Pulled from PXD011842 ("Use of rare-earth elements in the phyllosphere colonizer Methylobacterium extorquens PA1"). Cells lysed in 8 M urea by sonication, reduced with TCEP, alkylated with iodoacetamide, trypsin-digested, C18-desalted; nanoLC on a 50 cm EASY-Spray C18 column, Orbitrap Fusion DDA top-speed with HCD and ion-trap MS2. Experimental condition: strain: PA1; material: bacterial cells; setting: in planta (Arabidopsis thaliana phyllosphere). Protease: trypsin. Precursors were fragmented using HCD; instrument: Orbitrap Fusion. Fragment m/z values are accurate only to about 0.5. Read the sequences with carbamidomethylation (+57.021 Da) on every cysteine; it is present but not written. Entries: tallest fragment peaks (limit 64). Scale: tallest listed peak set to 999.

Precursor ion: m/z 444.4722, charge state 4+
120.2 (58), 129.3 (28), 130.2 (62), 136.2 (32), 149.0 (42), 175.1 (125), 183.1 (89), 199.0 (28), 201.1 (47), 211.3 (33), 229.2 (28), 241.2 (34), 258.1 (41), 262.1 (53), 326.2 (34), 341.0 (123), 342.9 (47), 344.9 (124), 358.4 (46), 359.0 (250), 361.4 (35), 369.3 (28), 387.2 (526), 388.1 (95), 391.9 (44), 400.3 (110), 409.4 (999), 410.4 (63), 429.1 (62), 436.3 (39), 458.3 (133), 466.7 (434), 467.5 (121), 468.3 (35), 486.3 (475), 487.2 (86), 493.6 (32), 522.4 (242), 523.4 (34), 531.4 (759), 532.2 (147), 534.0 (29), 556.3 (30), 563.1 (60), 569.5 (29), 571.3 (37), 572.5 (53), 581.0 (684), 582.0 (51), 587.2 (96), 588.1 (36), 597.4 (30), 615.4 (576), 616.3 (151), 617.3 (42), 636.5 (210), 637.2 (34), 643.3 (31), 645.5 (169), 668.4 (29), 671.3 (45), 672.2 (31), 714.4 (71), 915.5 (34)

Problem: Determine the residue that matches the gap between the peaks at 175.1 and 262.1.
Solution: Peak-to-peak difference 87.0; matches serine (S), residue mass 87.0.

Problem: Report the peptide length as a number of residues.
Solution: It contains 15 residues.

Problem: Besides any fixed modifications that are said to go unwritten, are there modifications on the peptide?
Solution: No reportable modification.

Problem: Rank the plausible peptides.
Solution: RTEVEVEDERGNVSR
Reliability: 0.99

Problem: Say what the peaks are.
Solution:
409.4 y7++
531.4 y9++
581.0 y10++
615.4 b5
387.2 b3
486.3 b4
466.7 y8++
522.4 y9-H2O++
636.5 y11-H2O++
645.5 y11++
616.3 b5 iso1
175.1 y1
344.9 y6++
400.3 y7-H2O++
587.2 a5
388.1 b3 iso1
487.2 b4 iso1
714.4 b6
262.1 y2
671.3 y6-NH3
258.1 b2
241.2 b2-NH3
597.4 b5-H2O
369.3 b3-H2O